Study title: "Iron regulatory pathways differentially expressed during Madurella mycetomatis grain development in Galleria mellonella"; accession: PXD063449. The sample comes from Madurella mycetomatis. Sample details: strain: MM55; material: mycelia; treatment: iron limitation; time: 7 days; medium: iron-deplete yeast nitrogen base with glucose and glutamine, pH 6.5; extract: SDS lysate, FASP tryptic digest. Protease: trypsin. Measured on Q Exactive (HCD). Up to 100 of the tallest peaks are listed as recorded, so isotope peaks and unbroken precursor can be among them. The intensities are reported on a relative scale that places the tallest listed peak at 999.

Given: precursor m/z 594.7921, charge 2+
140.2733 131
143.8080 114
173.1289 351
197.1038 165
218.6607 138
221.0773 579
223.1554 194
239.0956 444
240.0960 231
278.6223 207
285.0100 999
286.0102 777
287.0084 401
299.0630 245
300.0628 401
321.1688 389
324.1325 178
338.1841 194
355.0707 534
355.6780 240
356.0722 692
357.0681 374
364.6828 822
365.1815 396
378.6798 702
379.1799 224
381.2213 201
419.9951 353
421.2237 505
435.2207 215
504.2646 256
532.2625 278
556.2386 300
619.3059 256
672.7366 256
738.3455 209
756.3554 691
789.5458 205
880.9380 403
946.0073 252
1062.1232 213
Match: SLHGHSHIVSD
Estimated probability: 0.99
Modifications: none; Molecular formula: C50H77N17O17; Monoisotopic mass: 1187.5683 Da; Backbone bonds with an ion: 6 of 10; Organism: Madurella mycetomatis; Neutral mass: 1187.570 Da; Cleavage: one end was not made by the enzyme; Order not fixed by the main ion series: S1-H3, G4-H5, S10-D11
Peak identities: 173.1289 a2 | 221.0773 y2 | 338.1841 b3 | 378.6798 b7 2+ | 379.1799 b7 2+ 13C | 435.2207 b8 2+ | 532.2625 b5 | 619.3059 b6 | 738.3455 b7-H2O | 756.3554 b7